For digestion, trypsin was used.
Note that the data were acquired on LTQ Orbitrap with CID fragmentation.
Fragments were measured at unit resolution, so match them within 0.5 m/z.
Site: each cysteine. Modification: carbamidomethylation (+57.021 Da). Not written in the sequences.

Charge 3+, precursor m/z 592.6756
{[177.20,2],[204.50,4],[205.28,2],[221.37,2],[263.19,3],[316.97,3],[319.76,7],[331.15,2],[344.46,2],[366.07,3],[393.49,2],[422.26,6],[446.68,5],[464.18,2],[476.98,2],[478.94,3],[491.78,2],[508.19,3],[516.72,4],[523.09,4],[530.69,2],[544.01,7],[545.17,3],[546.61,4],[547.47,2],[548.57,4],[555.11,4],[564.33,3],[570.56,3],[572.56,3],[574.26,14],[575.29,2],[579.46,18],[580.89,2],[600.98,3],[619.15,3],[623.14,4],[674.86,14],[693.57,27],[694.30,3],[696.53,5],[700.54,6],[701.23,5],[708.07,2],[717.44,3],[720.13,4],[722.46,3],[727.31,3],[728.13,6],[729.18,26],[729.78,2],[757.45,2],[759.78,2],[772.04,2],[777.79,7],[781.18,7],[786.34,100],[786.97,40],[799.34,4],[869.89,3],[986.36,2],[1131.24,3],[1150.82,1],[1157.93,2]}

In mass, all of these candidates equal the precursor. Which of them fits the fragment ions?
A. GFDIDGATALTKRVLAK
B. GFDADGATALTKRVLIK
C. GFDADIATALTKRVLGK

C. Matched b and y ions per candidate: 7 for A, 5 for B and 14 for C.

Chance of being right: 0.99
Peak labels:
- 786.34: y15(2+)
- 693.57: y13(2+)
- 729.18: y14(2+)
- 579.46: y11(2+)
- 700.54: y6
- 572.56: y5
- 1157.93: y11